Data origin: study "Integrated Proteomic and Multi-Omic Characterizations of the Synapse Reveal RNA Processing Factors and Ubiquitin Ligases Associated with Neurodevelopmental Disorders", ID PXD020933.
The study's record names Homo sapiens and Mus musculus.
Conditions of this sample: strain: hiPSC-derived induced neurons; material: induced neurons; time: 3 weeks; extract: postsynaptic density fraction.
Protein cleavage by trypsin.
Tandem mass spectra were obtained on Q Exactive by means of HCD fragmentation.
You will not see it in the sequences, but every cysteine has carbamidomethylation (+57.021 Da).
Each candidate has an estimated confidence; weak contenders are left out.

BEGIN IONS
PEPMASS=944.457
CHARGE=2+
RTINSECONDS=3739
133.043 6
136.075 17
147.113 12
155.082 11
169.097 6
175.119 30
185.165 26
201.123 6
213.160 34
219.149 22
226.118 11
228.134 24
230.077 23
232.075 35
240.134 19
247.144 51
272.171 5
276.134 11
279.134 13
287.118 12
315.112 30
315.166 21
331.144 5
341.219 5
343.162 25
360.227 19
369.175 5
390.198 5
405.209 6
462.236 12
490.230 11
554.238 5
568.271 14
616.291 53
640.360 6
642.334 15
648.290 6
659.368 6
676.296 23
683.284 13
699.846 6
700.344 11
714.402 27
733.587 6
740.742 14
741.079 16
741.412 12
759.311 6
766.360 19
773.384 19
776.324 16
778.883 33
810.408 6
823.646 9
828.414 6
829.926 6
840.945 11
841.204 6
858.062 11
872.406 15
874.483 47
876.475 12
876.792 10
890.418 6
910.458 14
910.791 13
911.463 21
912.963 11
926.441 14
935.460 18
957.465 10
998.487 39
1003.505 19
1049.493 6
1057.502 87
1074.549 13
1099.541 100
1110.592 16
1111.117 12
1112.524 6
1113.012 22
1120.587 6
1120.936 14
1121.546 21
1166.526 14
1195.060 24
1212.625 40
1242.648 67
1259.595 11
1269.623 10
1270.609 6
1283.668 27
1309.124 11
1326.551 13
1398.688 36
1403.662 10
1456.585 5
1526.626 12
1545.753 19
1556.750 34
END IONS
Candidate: GGDLFDAITSTNKYTER (confidence 99%)
Modified residues: none; Chemical formula: C81H126N22O30; Intensity explained: 31%; Bond coverage: 12 of 16; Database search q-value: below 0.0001; Protein match: Serine/threonine-protein kinase DCLK1 (DCLK1, O15075); Protein positions: 470-486; Taxon: Homo sapiens; Precursor neutral mass: 1886.899 Da; Order not shown by the fragments: G1-D3, N12-K13, T15-E16
Interpreted peaks: 136.075 is Imm-Y; 175.119 is y1; 230.077 is b3; 315.166 is a4; 343.162 is b4; 405.209 is y3; 462.236 is a5; 490.230 is b5; 568.271 is y4; 642.334 is y11^2; 676.296 is b7; 699.846 is y12^2; 773.384 is y13^2; 810.408 is y6; 829.926 is y14^2; 872.406 is b9-H2O; 890.418 is b9; 911.463 is y7; 935.460 is prec-H2O^2; 998.487 is y8; 1099.541 is y9; 1212.625 is y10; 1283.668 is y11; 1398.688 is y12; 1545.753 is y13
Looks chimeric with: ACVPGCPAAEPSPASFLR/2 at m/z 943.95, with 232.075 is b2; 331.144 is b3; 874.483 is y8; 1242.648 is y12; 1556.750 is y15